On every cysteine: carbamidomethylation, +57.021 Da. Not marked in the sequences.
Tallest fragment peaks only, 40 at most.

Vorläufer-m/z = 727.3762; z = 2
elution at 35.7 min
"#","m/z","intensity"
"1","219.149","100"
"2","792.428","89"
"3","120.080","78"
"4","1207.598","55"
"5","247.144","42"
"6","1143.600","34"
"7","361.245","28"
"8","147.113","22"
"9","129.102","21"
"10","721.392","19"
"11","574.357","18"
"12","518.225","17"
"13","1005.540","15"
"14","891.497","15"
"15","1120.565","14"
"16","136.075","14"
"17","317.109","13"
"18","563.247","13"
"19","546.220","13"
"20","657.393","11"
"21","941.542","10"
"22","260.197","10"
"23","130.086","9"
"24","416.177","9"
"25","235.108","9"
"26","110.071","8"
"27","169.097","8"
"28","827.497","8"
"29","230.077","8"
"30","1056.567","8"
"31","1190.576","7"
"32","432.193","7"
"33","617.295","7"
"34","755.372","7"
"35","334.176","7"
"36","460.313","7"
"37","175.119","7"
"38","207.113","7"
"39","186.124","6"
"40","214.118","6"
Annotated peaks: a2 219.149, y7 792.428, imm(F) 120.080, y11 1207.598, b2 247.144, y11-64 1143.600, y3 361.245, y1 147.113, y1-18 129.102, y6 721.392, y5 574.357, y9 1005.540, y8 891.497, y10 1120.565, internal-SDN 317.109, b5 563.247, b5-17 546.220, y6-64 657.393, y9-64 941.542, y2 260.197, y1-17 130.086, internal-SDNV 416.177, internal-FS 235.108, y8-64 827.497, internal-DN 230.077, y10-64 1056.567, y11-17 1190.576, internal-NVAM[Oxidation] 432.193, b3 334.176, y4 460.313, internal-FS-28 207.113, internal-NV-28 186.124, internal-NV 214.118
Leading candidate: VFSDNVAM[Oxidation]NVTLK
Confidence: very likely
PTMs: oxidation on M8
Elemental formula: C63H104N16O21S
Backbone bonds with an ion: 11 of 12
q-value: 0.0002

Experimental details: Sampled organism(s): Prevotella intermedia ATCC 25611 = DSM 20706. Conditions of this sample: strain: ATCC 25611; medium: brain-heart infusion and tryptic soy broth with hemin, vitamin K and cysteine; time: 24 h growth. The proteins underwent trypsin digestion. Measured on Orbitrap Fusion Lumos.